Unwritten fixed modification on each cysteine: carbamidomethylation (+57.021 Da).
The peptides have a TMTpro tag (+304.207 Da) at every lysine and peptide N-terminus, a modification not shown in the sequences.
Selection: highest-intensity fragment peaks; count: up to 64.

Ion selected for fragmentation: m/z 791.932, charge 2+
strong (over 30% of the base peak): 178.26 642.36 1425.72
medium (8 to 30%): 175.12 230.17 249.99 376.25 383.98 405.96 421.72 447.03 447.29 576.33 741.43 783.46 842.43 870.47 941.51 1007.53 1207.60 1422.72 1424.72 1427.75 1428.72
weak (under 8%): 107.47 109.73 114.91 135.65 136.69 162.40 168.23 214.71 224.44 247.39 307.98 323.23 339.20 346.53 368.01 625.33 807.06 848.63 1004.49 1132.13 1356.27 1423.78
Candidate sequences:
- AAEHEVPLQER (almost certain)
PTMs: only the fixed ones
Elemental formula: C62[13C]7H112N18[15N]2O22
Theoretical neutral mass: 1581.8436 Da
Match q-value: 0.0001
Protein: RAB11-binding protein RELCH (Relch, Q148V7)
Position in protein: 228-238
Protein's organism: Mus musculus
Measured neutral mass: 1581.849 Da
Fragment annotation: 175.12 [y(1)]; 339.20 [internal-PLQ]; 376.25 [b(1)]; 421.72 [b(5)^2]; 447.29 [b(2)]; 576.33 [b(3)]; 625.33 [y(5)-NH3]; 642.36 [y(5)]; 741.43 [y(6)]; 842.43 [b(5)]; 870.47 [y(7)]; 941.51 [b(6)]; 1007.53 [y(8)]; 1207.60 [y(10)]

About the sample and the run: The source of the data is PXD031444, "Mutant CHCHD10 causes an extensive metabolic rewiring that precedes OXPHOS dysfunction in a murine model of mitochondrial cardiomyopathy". Organism of origin: Mus musculus. The sample: material: heart. Proteins were proteolysed with trypsin. The peptide ions were fragmented by HCD; the mass spectrometer was Orbitrap Fusion Lumos.